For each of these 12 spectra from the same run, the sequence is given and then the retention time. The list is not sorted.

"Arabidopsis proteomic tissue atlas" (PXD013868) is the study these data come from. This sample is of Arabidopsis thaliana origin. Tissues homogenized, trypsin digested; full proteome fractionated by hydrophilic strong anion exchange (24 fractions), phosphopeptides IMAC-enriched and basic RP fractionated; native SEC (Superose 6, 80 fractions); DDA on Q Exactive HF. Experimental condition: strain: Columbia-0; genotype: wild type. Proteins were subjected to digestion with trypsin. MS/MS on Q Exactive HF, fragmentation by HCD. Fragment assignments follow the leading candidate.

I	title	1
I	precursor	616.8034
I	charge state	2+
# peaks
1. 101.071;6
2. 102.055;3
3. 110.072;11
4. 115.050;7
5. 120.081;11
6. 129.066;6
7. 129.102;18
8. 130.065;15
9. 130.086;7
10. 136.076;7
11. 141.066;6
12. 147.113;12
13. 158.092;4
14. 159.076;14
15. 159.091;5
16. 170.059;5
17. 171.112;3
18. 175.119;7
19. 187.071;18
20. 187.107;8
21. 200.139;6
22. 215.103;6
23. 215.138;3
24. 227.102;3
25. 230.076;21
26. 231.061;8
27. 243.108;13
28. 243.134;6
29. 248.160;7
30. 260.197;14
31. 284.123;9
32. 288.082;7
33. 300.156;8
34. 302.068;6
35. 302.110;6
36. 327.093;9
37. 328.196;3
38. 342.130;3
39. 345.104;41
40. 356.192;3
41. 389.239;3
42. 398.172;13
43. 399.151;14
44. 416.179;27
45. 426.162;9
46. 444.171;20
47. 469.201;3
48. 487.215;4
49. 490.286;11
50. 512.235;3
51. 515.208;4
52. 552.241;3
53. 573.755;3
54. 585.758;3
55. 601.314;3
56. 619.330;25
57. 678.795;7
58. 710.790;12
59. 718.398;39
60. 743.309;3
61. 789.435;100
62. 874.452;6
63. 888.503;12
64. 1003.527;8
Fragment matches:
- 147.113: y1 +K
- 260.197: y2 +L
- 389.239: y3 +E
- 490.286: y4 +T
- 619.330: y5 +E
- 718.398: y6 +V
- 789.435: y7 +A
- 888.503: y8 +V
- 1003.527: y9 +D
- 115.050: b2 +GG
- 230.076: b3 +D
- 345.104: b4 +D
- 444.171: b5 +V
- 515.208: b6 +A
- 129.102: y1-H2O
- 130.086: y1-NH3
- 601.314: y5-H2O
- 327.093: b4-H2O
- 426.162: b5-H2O
- 416.179: a5
- 487.215: a6
- 171.112: internal VA
- 187.107: internal DV-CO
- 215.103: internal DV
- 215.138: internal EL-CO
- 231.061: internal DD
- 243.134: internal EL
- 288.082: internal GDD
- 300.156: internal AVE
- 102.055: immonium E
Ranked matches:
#1 GGDDVAVETELK | 0.99
Recorded at 52.5 min

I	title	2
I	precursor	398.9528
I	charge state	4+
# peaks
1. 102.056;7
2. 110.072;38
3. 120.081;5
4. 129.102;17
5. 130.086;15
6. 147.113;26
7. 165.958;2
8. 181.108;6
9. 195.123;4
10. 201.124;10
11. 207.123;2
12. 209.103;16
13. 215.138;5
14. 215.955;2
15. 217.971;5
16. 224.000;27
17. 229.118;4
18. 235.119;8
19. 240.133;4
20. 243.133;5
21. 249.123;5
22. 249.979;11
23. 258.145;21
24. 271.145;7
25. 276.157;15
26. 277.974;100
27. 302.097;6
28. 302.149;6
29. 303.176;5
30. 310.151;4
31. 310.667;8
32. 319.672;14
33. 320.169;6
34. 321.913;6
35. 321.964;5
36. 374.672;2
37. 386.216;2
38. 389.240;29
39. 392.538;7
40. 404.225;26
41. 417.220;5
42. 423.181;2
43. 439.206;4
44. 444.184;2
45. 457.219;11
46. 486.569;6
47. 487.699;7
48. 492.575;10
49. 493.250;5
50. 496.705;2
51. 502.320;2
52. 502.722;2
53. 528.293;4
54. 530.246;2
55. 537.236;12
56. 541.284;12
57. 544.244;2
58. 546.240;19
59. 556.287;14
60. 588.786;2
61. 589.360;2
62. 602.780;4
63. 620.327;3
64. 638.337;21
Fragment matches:
- 147.113: y1 +K
- 276.157: y2 +E
- 389.240: y3 +L
- 195.123: y3²⁺
- 502.320: y4 +I
- 589.360: y5 +S
- 417.220: y10³⁺
- 229.118: b2 +VE
- 502.722: b8²⁺
- 546.240: b9²⁺ +S
- 602.780: b10²⁺ +I
- 129.102: y1-H2O
- 130.086: y1-NH3
- 258.145: y2-H2O
- 537.236: b9-H2O²⁺
- 201.124: a2
- 102.056: immonium E
- 110.072: immonium H
Ranked matches:
#1 VEDHKHEESILEK | 0.99
Probably co-isolated: HATFVPHTAGR (3+), giving b2 209.103, y3 303.176, b3 310.151, y4 404.225, b4 457.219, y5 541.284, b5 556.287, y6 638.337
Recorded at 26.3 min

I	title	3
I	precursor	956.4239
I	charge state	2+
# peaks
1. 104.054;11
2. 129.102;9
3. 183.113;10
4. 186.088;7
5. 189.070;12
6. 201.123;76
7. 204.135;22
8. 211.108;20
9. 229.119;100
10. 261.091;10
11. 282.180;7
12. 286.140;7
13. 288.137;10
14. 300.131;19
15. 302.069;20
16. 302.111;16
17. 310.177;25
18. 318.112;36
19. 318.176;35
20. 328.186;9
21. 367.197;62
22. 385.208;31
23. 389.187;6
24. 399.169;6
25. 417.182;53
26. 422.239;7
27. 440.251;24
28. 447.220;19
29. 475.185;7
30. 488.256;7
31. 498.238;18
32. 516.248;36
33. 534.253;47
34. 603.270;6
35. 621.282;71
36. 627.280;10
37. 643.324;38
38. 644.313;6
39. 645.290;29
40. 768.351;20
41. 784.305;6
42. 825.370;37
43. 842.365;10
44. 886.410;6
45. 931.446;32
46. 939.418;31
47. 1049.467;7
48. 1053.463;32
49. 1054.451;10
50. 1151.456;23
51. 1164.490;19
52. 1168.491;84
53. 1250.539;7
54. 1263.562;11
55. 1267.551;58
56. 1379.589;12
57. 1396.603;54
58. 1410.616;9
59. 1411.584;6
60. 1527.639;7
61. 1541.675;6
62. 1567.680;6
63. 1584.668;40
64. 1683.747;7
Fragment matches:
- 204.135: y2 +GK
- 318.176: y3 +N
- 447.220: y4 +E
- 534.253: y5 +S
- 621.282: y6 +S
- 768.351: y7 +F
- 825.370: y8 +G
- 939.418: y9 +N
- 1053.463: y10 +N
- 1168.491: y11 +D
- 1267.551: y12 +V
- 1396.603: y13 +E
- 1527.639: y14 +M
- 1584.668: y15 +G
- 1683.747: y16 +V
- 842.365: y16²⁺
- 229.119: b2 +EV
- 328.186: b3 +V
- 385.208: b4 +G
- 516.248: b5 +M
- 645.290: b6 +E
- 129.102: y1-H2O
- 603.270: y6-H2O
- 1151.456: y11-NH3
- 1250.539: y12-NH3
- 1379.589: y13-NH3
- 211.108: b2-H2O
- 310.177: b3-H2O
- 367.197: b4-H2O
- 498.238: b5-H2O
- 627.280: b6-H2O
- 201.123: a2
- 488.256: a5
- 189.070: internal GM
- 261.091: internal ME
- 288.137: internal VGM
- 318.112: internal GME
- 417.182: internal VGME
- 475.185: internal MEVD
- 104.054: immonium M
Ranked matches:
#1 EVVGMEVDNNGFSSENGK | 0.99
Recorded at 61.2 min

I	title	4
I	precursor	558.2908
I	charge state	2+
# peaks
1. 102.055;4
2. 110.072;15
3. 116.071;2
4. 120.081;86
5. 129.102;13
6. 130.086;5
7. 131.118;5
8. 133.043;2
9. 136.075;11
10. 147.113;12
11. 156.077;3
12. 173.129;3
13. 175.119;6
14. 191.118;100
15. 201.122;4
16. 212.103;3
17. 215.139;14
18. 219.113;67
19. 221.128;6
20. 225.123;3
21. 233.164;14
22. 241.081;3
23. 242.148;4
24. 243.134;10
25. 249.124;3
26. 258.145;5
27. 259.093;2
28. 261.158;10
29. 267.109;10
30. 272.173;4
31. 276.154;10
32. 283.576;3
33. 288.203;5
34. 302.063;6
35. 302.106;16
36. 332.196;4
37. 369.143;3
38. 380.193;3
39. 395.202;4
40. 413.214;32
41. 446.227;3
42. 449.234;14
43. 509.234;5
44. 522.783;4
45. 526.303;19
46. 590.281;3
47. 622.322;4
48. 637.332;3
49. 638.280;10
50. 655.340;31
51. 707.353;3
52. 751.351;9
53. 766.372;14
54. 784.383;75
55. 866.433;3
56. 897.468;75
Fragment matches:
- 147.113: y1 +K
- 276.154: y2 +E
- 413.214: y3 +H
- 526.303: y4 +I
- 655.340: y5 +E
- 784.383: y6 +E
- 897.468: y7 +I
- 449.234: y7²⁺
- 219.113: b2 +AF
- 332.196: b3 +I
- 590.281: b5 +EE
- 129.102: y1-H2O
- 130.086: y1-NH3
- 258.145: y2-H2O
- 395.202: y3-H2O
- 637.332: y5-H2O
- 766.372: y6-H2O
- 191.118: a2
- 215.139: internal IE-CO
- 225.123: internal IE-H2O
- 233.164: internal FI-CO
- 241.081: internal EE-H2O
- 243.134: internal IE
- 259.093: internal EE
- 261.158: internal FI
- 267.109: internal HE
- 380.193: internal EIH
- 509.234: internal EEIH
- 102.055: immonium E
- 110.072: immonium H
- 120.081: immonium F
Ranked matches:
#1 AFIEEIHEK | 0.99
Recorded at 49.0 min

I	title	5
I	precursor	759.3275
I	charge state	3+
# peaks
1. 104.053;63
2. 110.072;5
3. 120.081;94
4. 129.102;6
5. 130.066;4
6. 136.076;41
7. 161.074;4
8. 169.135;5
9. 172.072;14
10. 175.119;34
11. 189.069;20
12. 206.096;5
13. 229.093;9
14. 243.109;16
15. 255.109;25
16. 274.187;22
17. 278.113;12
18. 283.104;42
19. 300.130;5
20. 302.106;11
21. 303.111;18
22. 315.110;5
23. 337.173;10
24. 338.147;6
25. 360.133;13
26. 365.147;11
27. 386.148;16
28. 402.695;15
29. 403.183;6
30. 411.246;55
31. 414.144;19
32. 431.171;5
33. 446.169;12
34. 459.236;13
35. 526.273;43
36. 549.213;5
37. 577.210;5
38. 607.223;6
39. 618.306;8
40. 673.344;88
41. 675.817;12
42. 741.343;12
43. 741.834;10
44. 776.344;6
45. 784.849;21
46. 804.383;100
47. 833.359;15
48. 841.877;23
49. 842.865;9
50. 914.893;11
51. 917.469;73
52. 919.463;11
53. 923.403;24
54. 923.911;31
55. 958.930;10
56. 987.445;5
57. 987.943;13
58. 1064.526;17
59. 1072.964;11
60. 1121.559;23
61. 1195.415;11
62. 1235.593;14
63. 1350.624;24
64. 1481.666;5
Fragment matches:
- 175.119: y1 +R
- 274.187: y2 +V
- 411.246: y3 +H
- 526.273: y4 +D
- 673.344: y5 +F
- 337.173: y5²⁺
- 804.383: y6 +M
- 402.695: y6²⁺
- 917.469: y7 +L
- 459.236: y7²⁺
- 1064.526: y8 +F
- 1121.559: y9 +G
- 1235.593: y10 +N
- 618.306: y10²⁺
- 1350.624: y11 +D
- 675.817: y11²⁺
- 1481.666: y12 +M
- 741.343: y12²⁺
- 784.849: y13²⁺ +S
- 841.877: y14²⁺ +N
- 923.403: y15²⁺ +Y
- 958.930: y16²⁺ +A
- 987.445: y17²⁺ +G
- 1072.964: y19²⁺ +GN
- 189.069: b2 +MG
- 303.111: b3 +N
- 360.133: b4 +G
- 431.171: b5 +A
- 776.344: y13-NH3²⁺
- 833.359: y14-NH3²⁺
- 914.893: y15-NH3²⁺
- 414.144: b5-NH3
- 577.210: b6-NH3
- 1195.415: b12-NH3
- 161.074: a2
- 172.072: internal GN
- 229.093: internal GNG
- 243.109: internal NGA
- 278.113: internal YN
- 300.130: internal GNGA
- 365.147: internal YNS
- 104.053: immonium M
- 110.072: immonium H
- 120.081: immonium F
- 136.076: immonium Y
- 923.911: y15²⁺+i
Ranked matches:
#1 MGNGAYNSMDNGFLMFDHVR | 0.99
Recorded at 92.4 min

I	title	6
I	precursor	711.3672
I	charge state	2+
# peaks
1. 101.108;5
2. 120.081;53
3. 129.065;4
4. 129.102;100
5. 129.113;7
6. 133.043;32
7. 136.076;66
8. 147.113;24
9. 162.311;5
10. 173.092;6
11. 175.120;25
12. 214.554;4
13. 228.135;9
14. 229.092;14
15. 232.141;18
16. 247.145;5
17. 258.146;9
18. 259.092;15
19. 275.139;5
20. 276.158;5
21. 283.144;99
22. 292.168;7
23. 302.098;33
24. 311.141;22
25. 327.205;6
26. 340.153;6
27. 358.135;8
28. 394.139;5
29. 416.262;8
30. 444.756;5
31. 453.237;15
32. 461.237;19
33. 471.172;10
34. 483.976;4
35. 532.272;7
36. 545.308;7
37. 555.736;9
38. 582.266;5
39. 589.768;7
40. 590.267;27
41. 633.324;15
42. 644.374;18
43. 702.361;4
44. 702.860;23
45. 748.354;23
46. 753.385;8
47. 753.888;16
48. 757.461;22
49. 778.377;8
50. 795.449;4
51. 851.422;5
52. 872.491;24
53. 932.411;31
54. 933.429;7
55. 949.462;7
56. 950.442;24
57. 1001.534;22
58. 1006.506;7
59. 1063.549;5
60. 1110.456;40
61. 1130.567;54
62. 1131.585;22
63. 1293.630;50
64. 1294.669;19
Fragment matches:
- 175.120: y1 +R
- 416.262: y3 +LQ
- 545.308: y4 +E
- 644.374: y5 +V
- 757.461: y6 +I
- 872.491: y7 +D
- 1001.534: y8 +E
- 1130.567: y9 +E
- 1293.630: y10 +Y
- 292.168: b2 +KY
- 778.377: b6
- 275.139: b2-NH3
- 101.108: a1
- 702.361: precursor-H2O²⁺
- 702.860: precursor-NH3²⁺
- 129.113: immonium R
- 136.076: immonium Y
Ranked matches:
#1 KYEEDIVELQR | 0.99
Recorded at 55.8 min

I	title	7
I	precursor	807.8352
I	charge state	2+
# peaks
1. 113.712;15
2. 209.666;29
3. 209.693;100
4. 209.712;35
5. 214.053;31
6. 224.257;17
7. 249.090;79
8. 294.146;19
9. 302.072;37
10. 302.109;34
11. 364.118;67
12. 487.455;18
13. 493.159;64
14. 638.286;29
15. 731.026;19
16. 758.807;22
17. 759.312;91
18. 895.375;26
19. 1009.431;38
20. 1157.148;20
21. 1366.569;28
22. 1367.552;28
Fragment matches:
- 294.146: y2 +M[+15.9949]K
- 638.286: y5 +TEN
- 895.375: y7 +EQ
- 1009.431: y8 +N
- 1366.569: y11 +DEI
- 249.090: b2 +TM[+15.9949]
- 364.118: b3 +D
- 493.159: b4 +E
Ranked matches:
#1 TM[+15.9949]DEINEQTENM[+15.9949]K | 0.99
Recorded at 26.6 min

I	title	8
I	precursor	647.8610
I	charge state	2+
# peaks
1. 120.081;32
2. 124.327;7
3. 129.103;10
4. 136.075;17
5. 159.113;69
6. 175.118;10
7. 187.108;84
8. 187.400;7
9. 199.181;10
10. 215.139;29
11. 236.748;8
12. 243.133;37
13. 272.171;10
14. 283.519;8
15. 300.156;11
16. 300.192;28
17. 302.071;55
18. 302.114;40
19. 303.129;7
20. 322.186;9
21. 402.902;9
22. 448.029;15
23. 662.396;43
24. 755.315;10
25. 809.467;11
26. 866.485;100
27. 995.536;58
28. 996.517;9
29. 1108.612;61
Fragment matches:
- 175.118: y1 +R
- 322.186: y2 +F
- 662.396: y6
- 809.467: y7 +F
- 866.485: y8 +G
- 995.536: y9 +E
- 1108.612: y10 +L
- 187.108: b2 +SV
- 300.192: b3 +L
- 159.113: a2
- 215.139: internal LE-CO
- 243.133: internal LE
- 300.156: internal LEG
- 120.081: immonium F
Ranked matches:
#1 SVLEGFGGILFR | 0.99
Recorded at 110.8 min

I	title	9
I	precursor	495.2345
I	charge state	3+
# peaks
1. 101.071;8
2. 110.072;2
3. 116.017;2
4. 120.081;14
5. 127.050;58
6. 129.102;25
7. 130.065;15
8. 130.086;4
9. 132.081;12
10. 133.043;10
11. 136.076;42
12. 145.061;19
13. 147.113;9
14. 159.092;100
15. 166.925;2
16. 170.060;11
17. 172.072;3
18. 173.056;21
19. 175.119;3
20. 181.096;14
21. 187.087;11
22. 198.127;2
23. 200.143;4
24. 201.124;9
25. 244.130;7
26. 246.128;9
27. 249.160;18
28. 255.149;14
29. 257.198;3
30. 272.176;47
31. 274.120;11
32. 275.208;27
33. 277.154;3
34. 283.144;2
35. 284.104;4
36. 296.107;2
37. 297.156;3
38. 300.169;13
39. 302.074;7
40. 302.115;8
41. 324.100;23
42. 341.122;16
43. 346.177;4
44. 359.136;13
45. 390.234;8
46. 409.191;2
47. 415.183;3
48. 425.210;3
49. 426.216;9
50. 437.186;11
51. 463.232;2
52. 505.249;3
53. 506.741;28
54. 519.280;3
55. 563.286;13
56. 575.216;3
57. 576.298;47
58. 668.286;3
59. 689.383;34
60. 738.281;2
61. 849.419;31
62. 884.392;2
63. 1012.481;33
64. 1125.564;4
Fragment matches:
- 147.113: y1 +K
- 275.208: y2 +K
- 390.234: y3 +D
- 519.280: y4 +E
- 576.298: y5 +G
- 689.383: y6 +I
- 849.419: y7 +C[+57.0215]
- 425.210: y7²⁺
- 1012.481: y8 +Y
- 506.741: y8²⁺
- 1125.564: y9 +I
- 563.286: y9²⁺
- 173.056: b2 +GD
- 359.136: b3 +W
- 129.102: y1-H2O
- 130.086: y1-NH3
- 257.198: y2-H2O
- 341.122: b3-H2O
- 145.061: a2
- 244.130: internal DK
- 246.128: internal C[+57.0215]I-CO
- 249.160: internal IY-CO
- 272.176: internal WI-CO
- 274.120: internal C[+57.0215]I
- 277.154: internal IY
- 296.107: internal YC[+57.0215]-CO
- 300.169: internal WI
- 302.115: internal DW
- 324.100: internal YC[+57.0215]
- 415.183: internal IGED
- 437.186: internal IYC[+57.0215]
- 463.232: internal WIY
- 133.043: immonium C(cam)
- 136.076: immonium Y
- 159.092: immonium W
Ranked matches:
#1 GDWIYC[+57.0215]IGEDKK | 0.99
Recorded at 69.2 min

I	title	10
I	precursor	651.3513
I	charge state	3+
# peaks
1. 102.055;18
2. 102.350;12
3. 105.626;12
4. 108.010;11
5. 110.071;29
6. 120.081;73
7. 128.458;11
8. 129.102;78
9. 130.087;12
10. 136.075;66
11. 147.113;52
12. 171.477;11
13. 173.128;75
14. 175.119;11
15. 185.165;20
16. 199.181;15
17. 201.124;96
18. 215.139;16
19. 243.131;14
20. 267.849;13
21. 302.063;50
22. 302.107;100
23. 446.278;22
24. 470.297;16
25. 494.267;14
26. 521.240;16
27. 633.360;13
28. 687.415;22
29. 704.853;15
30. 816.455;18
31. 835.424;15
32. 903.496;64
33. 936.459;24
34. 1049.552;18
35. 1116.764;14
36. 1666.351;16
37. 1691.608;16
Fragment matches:
- 147.113: y1 +K
- 446.278: y3 +WL
- 687.415: y5 +LQ
- 816.455: y6 +E
- 903.496: y7 +S
- 470.297: b4
- 633.360: b5 +Y
- 835.424: b7 +SD
- 936.459: b8 +T
- 1049.552: b9 +L
- 129.102: y1-H2O
- 130.087: y1-NH3
- 102.055: immonium E
- 136.075: immonium Y
Ranked matches:
#1 KEIVYSDTLSELQWLK | 0.99
Recorded at 96.0 min

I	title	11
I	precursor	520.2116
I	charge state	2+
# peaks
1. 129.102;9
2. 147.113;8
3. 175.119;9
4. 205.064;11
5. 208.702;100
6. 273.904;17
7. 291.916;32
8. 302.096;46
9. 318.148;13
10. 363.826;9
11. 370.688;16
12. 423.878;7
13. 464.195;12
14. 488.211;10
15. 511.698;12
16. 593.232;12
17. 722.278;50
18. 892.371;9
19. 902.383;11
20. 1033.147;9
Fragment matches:
- 175.119: y1 +R
- 464.195: y3 +C[+57.0215]E
- 593.232: y4 +E
- 722.278: y5 +E
- 205.064: b2 +M[+15.9949]G
- 318.148: b3 +L
- 488.211: precursor-CH4SO²⁺
- 511.698: precursor-NH3²⁺
Ranked matches:
#1 M[+15.9949]GLEEC[+57.0215]ER | 0.99
Recorded at 25.8 min

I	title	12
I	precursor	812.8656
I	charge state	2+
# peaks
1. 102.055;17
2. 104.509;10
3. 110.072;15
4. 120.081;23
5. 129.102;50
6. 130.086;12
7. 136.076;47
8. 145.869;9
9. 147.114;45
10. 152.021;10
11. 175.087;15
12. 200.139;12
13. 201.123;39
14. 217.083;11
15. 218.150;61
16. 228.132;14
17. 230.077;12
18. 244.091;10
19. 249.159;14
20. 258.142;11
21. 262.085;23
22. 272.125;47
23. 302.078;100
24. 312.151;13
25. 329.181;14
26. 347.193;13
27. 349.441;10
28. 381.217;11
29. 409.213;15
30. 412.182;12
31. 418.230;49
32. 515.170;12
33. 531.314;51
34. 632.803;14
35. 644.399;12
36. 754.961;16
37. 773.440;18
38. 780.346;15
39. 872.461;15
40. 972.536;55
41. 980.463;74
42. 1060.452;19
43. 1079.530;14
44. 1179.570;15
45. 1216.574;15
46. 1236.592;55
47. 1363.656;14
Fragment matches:
- 147.114: y1 +K
- 218.150: y2 +A
- 347.193: y3 +E
- 418.230: y4 +A
- 531.314: y5 +L
- 644.399: y6 +I
- 773.440: y7 +E
- 972.536: y9 +AQ
- 262.085: b3 +GGM[+15.9949]
- 129.102: y1-H2O
- 130.086: y1-NH3
- 200.139: y2-H2O
- 201.123: y2-NH3
- 329.181: y3-H2O
- 272.125: internal AEA
- 102.055: immonium E
Ranked matches:
#1 GGM[+15.9949]M[+15.9949]DEAQEILAEAK | 0.99
Recorded at 78.9 min